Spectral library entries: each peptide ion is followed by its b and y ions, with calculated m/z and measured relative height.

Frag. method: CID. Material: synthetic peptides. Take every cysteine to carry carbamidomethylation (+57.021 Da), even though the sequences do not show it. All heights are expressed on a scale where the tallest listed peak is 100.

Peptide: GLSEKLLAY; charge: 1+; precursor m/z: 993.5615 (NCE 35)
366.202:1% <y3+>
387.187:2% <b4+>
479.286:1% <y4+>
515.282:6% <b5+>
607.381:3% <y5+>
628.366:26% <b6+>
736.424:2% <y6+>
741.451:61% <b7+>
812.488:100% <b8+>
823.456:3% <y7+>
936.540:1% <y8+>

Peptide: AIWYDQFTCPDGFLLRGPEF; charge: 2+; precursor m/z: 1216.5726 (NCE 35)
371.208:2% <b3+>
392.182:3% <y3+>
449.203:13% <y4+>
534.271:3% <b4+>
605.304:29% <y5+>
624.325:2% <y11++>
649.298:7% <b5+>
704.340:3% <y12++>
718.388:24% <y6+>
754.864:4% <y13++>
777.357:7% <b6+>
828.398:4% <y14++>
831.472:32% <y7+>
892.427:5% <y15++>
924.425:23% <b7+>
949.941:4% <y16++>
978.541:8% <y8+>
1025.473:19% <b8+>
1031.472:15% <y17++>
1035.562:30% <y9+>
1069.512:9% <b18++>
1134.033:13% <b19++>
1150.589:19% <y10+>
1181.054:15% <y19++>
1185.503:62% <b9+>
1247.642:100% <y11+>
1282.556:2% <b10+>
1397.583:7% <b11+>
1407.673:41% <y12+>
1454.604:3% <b12+>
1508.720:32% <y13+>
1601.673:12% <b13+>
1655.789:17% <y14+>
1714.757:10% <b14+>
1783.847:6% <y15+>
1827.841:10% <b15+>
1898.874:7% <y16+>
1983.942:17% <b16+>

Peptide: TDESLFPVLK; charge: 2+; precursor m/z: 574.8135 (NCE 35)
217.082:24% <b2+>
260.197:4% <y2+>
302.197:1% <y5++>
346.124:16% <b3+>
358.739:1% <y6++>
359.265:2% <y3+>
402.255:1% <y7++>
433.157:12% <b4+>
456.318:66% <y4+>
466.776:7% <y8++>
524.290:1% <y9++>
546.241:39% <b5+>
603.386:100% <y5+>
693.309:24% <b6+>
716.471:26% <y6+>
790.362:1% <b7+>
803.503:41% <y7+>
889.430:5% <b8+>
932.545:50% <y8+>
1002.514:12% <b9+>
1047.572:2% <y9+>